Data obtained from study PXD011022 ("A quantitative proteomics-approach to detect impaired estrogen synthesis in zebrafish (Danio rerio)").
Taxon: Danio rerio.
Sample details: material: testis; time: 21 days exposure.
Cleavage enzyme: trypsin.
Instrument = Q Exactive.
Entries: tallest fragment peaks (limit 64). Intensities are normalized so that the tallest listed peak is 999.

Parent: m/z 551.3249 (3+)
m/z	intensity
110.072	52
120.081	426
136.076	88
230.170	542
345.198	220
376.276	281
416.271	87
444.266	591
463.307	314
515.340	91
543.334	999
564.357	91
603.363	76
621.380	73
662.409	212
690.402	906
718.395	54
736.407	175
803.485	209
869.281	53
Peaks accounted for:
120.081 → F immonium
230.170 → intact tag
345.198 → b1
376.276 → y1
416.271 → a2
444.266 → b2
463.307 → y2
515.340 → a3
543.334 → b3
564.357 → y3
603.363 → y4-H2O
621.380 → y4
662.409 → a4
690.402 → b4
718.395 → y5-H2O
736.407 → y5
803.485 → b5
Shortlist:
  [TMT6plex]-DVVFLIDGTSK[TMT6plex], very high, 99%
Mass error: -4.2 ppm; Explained intensity: 97%; Backbone bonds with an ion: 10 of 10; From protein: Uncharacterized protein col6a3 isoform X1 (col6a3, A0AC58GGD6); Position in protein: 11810-11820; Organism: Danio rerio; Measured neutral mass: 1650.953 Da